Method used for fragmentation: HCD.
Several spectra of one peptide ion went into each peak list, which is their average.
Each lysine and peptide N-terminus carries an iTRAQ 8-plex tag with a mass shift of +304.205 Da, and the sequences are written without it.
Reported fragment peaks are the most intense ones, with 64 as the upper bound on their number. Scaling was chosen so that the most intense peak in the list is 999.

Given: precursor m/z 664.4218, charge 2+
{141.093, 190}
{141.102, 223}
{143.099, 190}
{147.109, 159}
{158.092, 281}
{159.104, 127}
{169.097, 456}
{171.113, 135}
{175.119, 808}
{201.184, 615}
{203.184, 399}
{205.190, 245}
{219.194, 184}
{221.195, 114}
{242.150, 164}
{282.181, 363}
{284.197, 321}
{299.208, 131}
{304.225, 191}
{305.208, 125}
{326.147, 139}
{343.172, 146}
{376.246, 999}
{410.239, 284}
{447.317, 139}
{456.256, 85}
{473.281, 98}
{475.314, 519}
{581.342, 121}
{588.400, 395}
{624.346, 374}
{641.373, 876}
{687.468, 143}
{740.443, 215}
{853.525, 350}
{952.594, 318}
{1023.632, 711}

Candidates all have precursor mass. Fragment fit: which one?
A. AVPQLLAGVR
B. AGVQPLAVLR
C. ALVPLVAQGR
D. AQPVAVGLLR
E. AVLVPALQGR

Answer: E
The matched b and y ions number 5 for A, 3 for B, 5 for C, 3 for D and 10 for E.

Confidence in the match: secure, 99%
What each peak is: 175.119 y_1 +R | 473.281 y_4 +LQG | 641.373 y_6 +PA | 740.443 y_7 +V | 853.525 y_8 +L | 952.594 y_9 +V | 376.246 b_1 +A | 475.314 b_2 +V | 588.400 b_3 +L | 687.468 b_4 +V | 158.092 y_1-NH3 | 343.172 y_3-NH3 | 456.256 y_4-NH3 | 624.346 y_6-NH3 | 447.317 a_2 | 141.102 int. PA-CO | 169.097 int. PA | 242.150 int. LQ | 282.181 int. PAL | 410.239 int. PALQ | 305.208 intact tag